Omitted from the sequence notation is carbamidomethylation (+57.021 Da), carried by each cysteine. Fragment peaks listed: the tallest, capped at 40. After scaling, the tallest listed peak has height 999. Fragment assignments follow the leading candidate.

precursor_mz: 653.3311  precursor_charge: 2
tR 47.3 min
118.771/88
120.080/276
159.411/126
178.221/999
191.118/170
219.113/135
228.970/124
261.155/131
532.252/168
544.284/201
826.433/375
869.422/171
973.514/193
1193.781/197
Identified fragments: y2 +NK 261.155, y8 973.514, y9 2+ +N 544.284, b2 +AF 219.113, a2 191.118, immonium F 120.080
Hits:
* AFNSPK[+114.0429]TGQNK (confidence 65%)
* AFNSPKTGQNK[+114.0429] (confidence 25%)
Too few site-determining ions to place the modification firmly.
Protein match: Myoneurin (MYNN, Q9NPC7)
Species: Homo sapiens
Neutral mass: 1304.648 Da

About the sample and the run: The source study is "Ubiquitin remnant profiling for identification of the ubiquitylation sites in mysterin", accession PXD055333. The sample material stems from Homo sapiens. Conditions of this sample: strain: HEK293T; material: cells; genotype: mysterin RING finger mutant (H4014N) overexpression; extract: K-ε-GG ubiquitin remnant peptide enrichment. The peptides come from proteins digested with trypsin. Precursors were fragmented using HCD; instrument: Orbitrap Fusion Lumos.